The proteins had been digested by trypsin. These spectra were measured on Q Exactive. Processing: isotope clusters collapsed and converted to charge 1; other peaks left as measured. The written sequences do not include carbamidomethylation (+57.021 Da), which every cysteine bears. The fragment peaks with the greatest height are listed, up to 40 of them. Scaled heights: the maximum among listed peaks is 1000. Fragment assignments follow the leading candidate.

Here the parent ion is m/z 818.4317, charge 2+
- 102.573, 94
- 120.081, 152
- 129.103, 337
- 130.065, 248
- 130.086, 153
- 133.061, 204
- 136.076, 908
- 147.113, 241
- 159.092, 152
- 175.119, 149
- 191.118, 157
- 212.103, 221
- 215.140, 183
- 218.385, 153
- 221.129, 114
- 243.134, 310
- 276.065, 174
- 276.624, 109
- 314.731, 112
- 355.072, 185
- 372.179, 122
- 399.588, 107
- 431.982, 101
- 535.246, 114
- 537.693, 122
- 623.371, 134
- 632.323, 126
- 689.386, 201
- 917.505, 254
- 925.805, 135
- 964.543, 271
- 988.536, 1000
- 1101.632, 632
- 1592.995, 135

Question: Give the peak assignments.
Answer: 175.119 (y1 +R), 689.386 (y7), 917.505 (y9 +EV), 988.536 (y10 +A), 1101.632 (y11 +I), 243.134 (b2 +IE), 372.179 (b3 +E), 535.246 (b4 +Y), 215.140 (a2), 136.076 (Y immonium)

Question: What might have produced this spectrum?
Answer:
1. IEEYIAEVTTALGAR (confidence 99%)

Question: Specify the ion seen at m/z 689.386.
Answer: That's y7 at m/z 689.386, in other words the last 7 residues (TTALGAR), charge 1+.

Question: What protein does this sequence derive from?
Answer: Cytoplasmic dynein 2 heavy chain 1 (Tb04.5D20.720, D6XEZ2), residues 926 to 940; it is shared, with other genes numbering 1.

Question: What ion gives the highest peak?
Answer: The peak at m/z 988.536 is y10: the last 10 residues (AEVTTALGAR), charge 1+.

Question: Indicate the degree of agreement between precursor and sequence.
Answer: With a calculated m/z of 818.4331, the error comes to -1.7 ppm.